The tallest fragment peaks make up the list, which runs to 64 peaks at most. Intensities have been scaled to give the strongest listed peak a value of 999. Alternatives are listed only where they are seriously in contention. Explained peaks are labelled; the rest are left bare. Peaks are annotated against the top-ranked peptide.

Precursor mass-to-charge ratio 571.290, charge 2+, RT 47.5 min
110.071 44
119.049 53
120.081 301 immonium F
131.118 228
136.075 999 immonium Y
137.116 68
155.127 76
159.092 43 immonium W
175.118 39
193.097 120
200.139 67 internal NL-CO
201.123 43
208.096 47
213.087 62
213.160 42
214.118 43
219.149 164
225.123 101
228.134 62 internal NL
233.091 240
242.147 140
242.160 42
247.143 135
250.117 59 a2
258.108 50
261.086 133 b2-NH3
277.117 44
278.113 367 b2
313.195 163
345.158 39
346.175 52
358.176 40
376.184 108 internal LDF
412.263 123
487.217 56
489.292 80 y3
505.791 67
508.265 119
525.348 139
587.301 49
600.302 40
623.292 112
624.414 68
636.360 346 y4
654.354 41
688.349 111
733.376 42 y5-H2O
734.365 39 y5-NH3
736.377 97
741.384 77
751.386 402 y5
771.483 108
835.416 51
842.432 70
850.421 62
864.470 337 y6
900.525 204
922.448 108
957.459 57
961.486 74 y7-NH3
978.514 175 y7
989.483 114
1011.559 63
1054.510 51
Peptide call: YNLDFWRK
Conf.: near certain, 99%
Lower-ranked matches: none close
Modifications: none | Chemical formula: C55H76N14O13 | Calculated monoisotopic mass: 1140.5716 Da | Intensity explained: 47% | Backbone bonds with an ion: 5 of 7 | Source protein: GDP-L-fucose synthase (GFUS, Q13630) | Residues: 82-89 | Order taken from the database: W6-K8

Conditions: This sample is of Homo sapiens origin. Recorded for this sample: strain: HEK293; material: cells; extract: total proteome; method: SILAC labelling; fraction: 03. Protease for the digest: trypsin. Peptide fragmentation: HCD.